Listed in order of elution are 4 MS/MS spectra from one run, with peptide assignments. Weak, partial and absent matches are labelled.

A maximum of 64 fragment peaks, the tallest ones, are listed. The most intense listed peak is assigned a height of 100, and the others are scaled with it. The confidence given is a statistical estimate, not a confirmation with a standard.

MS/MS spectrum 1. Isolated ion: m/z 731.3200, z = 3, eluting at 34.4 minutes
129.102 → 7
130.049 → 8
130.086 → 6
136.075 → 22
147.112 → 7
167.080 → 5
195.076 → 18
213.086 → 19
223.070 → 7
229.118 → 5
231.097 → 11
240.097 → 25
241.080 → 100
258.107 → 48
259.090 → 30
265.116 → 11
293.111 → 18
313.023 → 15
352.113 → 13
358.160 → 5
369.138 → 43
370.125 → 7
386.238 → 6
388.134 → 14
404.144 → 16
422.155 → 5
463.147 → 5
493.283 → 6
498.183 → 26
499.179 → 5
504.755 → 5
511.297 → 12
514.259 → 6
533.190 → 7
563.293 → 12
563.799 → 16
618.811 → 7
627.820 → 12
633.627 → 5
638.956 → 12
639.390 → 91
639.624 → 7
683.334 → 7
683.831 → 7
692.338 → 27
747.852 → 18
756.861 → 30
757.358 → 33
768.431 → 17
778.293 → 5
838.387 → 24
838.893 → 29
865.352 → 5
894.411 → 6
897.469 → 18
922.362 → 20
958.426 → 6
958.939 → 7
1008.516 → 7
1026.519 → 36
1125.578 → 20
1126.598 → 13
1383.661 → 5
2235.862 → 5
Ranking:
1) EEQEYEEEVEEEPRPAAK at M+1 | 65%
2) EEQ[Deamidated]EYEEEVEEEPRPAAK | 25%
A deamidated peptide is hard to tell from a heavier isotope of the unmodified one.
What each peak is under the best match: y1-H2O 129.10, y1-NH3 130.09, immonium Y 136.08, y1 147.11, int. EV 229.12, a2 231.10, int. EQ-H2O 240.10, b2-H2O 241.08, int. EQ 258.11, b2 259.09, int. EY-CO 265.12, int. EY 293.11, int. EEV 358.16, b3-H2O 369.14, b3-NH3 370.13, y4 386.24, int. EEE 388.13, int. EYE-H2O 404.14, int. EYE 422.16, int. PRPAA 493.28, b4-H2O 498.18, y9-H2O++ 504.76, y10++ 563.29, y10++ 13C 563.80, y11-H2O++ 618.81, y11++ 627.82, y6 639.39, y12-H2O++ 683.33, y12-NH3++ 683.83, y12++ 692.34, y13-H2O++ 747.85, y13++ 756.86, y13++ 13C 757.36, y7 768.43, y14++ 838.39, y14++ 13C 838.89, y15-NH3++ 894.41, y8 897.47, y16-NH3++ 958.43, y9-H2O 1008.52, y9 1026.52, y10 1125.58, y12 1383.66

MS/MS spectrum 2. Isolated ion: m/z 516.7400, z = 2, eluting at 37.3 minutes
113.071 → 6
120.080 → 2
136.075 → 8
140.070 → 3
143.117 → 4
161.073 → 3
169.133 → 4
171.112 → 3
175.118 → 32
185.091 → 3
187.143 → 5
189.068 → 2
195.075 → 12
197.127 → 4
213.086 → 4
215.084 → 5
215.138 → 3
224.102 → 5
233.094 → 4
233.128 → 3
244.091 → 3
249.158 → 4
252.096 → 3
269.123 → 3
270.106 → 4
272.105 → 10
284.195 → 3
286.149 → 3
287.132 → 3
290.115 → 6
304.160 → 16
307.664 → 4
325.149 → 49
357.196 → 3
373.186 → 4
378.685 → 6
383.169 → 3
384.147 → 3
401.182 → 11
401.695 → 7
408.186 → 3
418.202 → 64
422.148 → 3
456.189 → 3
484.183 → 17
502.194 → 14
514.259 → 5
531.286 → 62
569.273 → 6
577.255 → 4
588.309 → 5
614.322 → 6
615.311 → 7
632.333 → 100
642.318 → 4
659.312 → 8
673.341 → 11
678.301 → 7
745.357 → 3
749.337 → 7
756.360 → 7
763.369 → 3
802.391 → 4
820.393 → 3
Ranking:
1) [Gln->pyro-Glu]-QTGMTLNER | 99%
Modifications: cyclisation to pyroglutamate on the N-terminus
Residues the ladder does not order: Q1-T2
What each peak is: int. GM-CO 161.07, y1 175.12, a2 185.09, int. TL-CO 187.14, int. GM 189.07, b2-H2O 195.08, int. TL-H2O 197.13, b2 213.09, int. MT-H2O 215.08, int. TL 215.14, int. MT 233.09, int. NE 244.09, b3-H2O 252.10, b3 270.11, int. TGM-H2O 272.11, y2-H2O 286.15, y2-NH3 287.13, int. TGM 290.12, y2 304.16, y5-H2O++ 307.66, y6-H2O++ 373.19, y7-H2O++ 401.70, y3 418.20, b5-H2O 484.18, b5 502.19, y4-NH3 514.26, y4 531.29, y5-H2O 614.32, y5-NH3 615.31, y5 632.33, y6-H2O 745.36, y6 763.37, y7-H2O 802.39, y7 820.39

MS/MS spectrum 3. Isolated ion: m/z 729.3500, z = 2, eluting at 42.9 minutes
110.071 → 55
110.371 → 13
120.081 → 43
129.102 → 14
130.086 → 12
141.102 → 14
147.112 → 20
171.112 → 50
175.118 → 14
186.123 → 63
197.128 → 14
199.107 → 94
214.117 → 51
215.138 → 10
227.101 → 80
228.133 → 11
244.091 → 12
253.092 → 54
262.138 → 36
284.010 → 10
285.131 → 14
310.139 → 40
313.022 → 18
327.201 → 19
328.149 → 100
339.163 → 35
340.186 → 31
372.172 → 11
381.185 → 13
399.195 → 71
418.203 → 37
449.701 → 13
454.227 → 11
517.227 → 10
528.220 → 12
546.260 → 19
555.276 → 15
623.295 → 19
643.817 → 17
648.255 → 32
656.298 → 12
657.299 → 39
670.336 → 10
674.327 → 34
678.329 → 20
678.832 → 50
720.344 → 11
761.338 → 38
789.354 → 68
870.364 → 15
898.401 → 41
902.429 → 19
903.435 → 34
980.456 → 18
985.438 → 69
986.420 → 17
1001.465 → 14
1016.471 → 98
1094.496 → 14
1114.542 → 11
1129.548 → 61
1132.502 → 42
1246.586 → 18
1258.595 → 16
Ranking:
1) TPELNLDQFHDK at M+1 | 90%
Modifications: none
Residues the ladder does not order: none
What each peak is: immonium H 110.07, immonium F 120.08, y1-H2O 129.10, y1-NH3 130.09, y1 147.11, a2 171.11, b2 199.11, int. PE 227.10, int. LN 228.13, int. DQ 244.09, int. HD 253.09, y2 262.14, int. FH 285.13, b3-H2O 310.14, b3 328.15, int. PEL 340.19, y3-H2O 381.19, y3 399.20, int. PELN 454.23, int. DQFH 528.22, y4 546.26, b5 555.28, y5-NH3 657.30, y5 674.33, y11++ 678.33, y11++ 13C 678.83, precursor-NH3++ 720.34, y6 789.35, y7 902.43, y7 13C 903.44, y8 1016.47, y9 1129.55, y10 1258.60

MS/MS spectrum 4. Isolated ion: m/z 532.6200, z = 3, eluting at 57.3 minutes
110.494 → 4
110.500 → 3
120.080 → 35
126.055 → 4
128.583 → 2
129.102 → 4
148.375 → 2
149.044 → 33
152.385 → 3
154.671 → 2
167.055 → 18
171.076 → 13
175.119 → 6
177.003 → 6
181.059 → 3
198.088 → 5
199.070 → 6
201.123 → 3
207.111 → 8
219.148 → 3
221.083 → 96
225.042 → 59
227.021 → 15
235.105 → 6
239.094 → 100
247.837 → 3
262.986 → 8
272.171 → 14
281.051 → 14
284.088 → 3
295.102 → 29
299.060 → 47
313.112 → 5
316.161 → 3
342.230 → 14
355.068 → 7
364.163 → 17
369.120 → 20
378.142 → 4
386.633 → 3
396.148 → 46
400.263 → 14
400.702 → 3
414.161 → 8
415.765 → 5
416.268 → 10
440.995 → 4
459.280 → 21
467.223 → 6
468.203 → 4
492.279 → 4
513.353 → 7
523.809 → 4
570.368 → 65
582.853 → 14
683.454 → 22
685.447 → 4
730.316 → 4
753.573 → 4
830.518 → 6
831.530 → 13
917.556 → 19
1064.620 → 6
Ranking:
1) ESNTVFSFLGLKPR at M+1 | 90%
Modifications: none
Residues the ladder does not order: E1-V5
What each peak is: immonium F 120.08, y1 175.12, b2-H2O 199.07, y2 272.17, b3-H2O 313.11, y6++ 342.23, y3 400.26, b4-H2O 414.16, y7++ 415.77, y7++ 13C 416.27, y8++ 459.28, y4 513.35, y9-H2O++ 523.81, y5 570.37, y6 683.45, y7 830.52, y8 917.56, y9 1064.62

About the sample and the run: Species of origin: Homo sapiens. Peptides were produced with trypsin as the protease. The technique used to fragment the peptides was HCD.